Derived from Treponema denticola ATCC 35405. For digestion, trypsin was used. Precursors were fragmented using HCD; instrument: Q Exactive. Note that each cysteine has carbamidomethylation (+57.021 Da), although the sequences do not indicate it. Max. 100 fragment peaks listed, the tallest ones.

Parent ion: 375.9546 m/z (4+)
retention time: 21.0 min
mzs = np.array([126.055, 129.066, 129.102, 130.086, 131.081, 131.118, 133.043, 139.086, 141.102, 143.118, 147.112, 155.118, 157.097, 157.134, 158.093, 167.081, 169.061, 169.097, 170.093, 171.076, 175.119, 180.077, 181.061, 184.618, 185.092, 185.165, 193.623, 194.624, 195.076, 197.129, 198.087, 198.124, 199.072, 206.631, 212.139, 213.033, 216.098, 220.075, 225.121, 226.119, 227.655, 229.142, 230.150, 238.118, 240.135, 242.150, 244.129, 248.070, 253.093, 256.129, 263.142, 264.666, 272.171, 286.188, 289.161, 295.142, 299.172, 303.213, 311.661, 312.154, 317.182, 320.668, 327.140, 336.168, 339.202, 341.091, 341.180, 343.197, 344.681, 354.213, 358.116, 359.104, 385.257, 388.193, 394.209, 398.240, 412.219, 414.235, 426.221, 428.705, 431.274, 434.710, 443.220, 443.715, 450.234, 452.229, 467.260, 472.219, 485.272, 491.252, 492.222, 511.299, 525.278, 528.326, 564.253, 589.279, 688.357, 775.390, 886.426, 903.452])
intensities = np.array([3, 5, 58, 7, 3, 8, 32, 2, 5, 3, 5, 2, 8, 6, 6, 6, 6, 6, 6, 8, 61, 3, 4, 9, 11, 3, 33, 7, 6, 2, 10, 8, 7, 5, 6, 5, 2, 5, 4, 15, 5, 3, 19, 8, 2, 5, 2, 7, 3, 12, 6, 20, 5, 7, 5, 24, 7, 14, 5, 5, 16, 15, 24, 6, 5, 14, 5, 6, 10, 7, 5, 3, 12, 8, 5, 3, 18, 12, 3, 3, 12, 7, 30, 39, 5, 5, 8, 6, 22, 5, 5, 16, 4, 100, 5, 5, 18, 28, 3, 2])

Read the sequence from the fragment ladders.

Charge 4+ and m/z 375.9546 put the neutral mass of the precursor at 1499.789 Da.

y series (read from the C-terminus; start 19.018, water plus a proton):
y1 175.119: +156.101 = R
y2 303.213: +128.094 = K
y3 431.274: +128.061 = Q
y4 528.326: +97.052 = P
y5 688.357: +160.031 = C(+57.02)
y6 775.390: +87.033 = S
y7 903.452: +128.062 = Q
MH+ minus the last y ion: 597.34 = an unresolved gap

Reading the b ions from the N-terminus, with a proton (1.007) as the start:
b2 230.150: +229.143 = a gap (could be K + T, in either order)
b3 317.182: +87.032 = S
b4 414.235: +97.053 = P
b5 485.272: +71.037 = A

From b 485.272, y 903.452 and the neutral mass: 113.08 = L/I

Reading, N- to C-terminus: [gap 229.143]SPALQSCPQKR (unresolved stretches are given as masses). Any L could be I.

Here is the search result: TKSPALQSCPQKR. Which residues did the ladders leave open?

229.143 = TK (calculated 229.143)
Whole peptide: calculated 1499.788 Da, measured 1499.789.

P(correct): 99%
Interpreted peaks: y1 +R 175.119, y2 +K 303.213, y3 +Q 431.274, y4 +P 528.326, y4++ 264.666, y5 +C 688.357, y5++ 344.681, y6 +S 775.390, y6++ 388.193, y7 +Q 903.452, y7++ 452.229, b2 +TK 230.150, b3 +S 317.182, b4 +P 414.235, b5 +A 485.272, y1-NH3 158.093, y2-NH3 286.188, y4-NH3 511.299, y5-NH3++ 336.168, y7-NH3 886.426, y7-H2O++ 443.220, y7-NH3++ 443.715, b2-H2O 212.139, b3-H2O 299.172, int PA-CO 141.102, int SP-CO 157.097, int SP-H2O 167.081, int PA 169.097, int SP 185.092, int QS-H2O 198.087, int PQ-CO 198.124, int QS 216.098, int SC-CO 220.075, int PQ 226.119, int SPA-H2O 238.118, int LQ 242.150, int SC 248.070, int SPA 256.129, int PQK 354.213, imm. C(cam) 133.043